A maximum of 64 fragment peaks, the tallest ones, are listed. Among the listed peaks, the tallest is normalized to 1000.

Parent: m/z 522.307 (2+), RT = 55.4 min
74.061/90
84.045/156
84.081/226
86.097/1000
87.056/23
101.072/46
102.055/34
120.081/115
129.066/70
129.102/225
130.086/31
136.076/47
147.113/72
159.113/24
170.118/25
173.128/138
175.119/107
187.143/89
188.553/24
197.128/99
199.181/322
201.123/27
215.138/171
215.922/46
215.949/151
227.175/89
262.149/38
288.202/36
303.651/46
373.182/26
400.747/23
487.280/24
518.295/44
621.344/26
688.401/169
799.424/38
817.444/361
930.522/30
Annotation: y1 (175.119); y2 (288.202); y4 (518.295); y6 (688.401); y7 (817.444); y8 (930.522); b2 (227.175); a2 (199.181); internal IT-28 (187.143); internal IT-18 (197.128); internal IT (215.138); T immonium (74.061); E-18 immonium (84.045); L/I immonium (86.097); E immonium (102.055)
Interpretation: IIEGITELR
Est. probability: 0.99
Modifications: none; Calculated monoisotopic mass: 1042.6023 Da; Intensity explained: 65%; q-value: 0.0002; Protein: D-alanyl carrier protein (dltC, O70055); Protein positions: 69-77

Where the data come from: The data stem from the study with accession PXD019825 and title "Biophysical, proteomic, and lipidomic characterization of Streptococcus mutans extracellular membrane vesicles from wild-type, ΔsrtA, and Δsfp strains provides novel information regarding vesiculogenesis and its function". The sample analysed here came from Streptococcus mutans serotype C. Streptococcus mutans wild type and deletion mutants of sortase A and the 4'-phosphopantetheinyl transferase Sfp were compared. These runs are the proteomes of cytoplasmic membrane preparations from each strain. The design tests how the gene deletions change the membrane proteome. Conditions of this sample: material: cytoplasmic membrane; medium: Terleckyj defined medium; genotype: sfp deletion. Digestion of the proteins employed trypsin. Instrument: Q Exactive HF.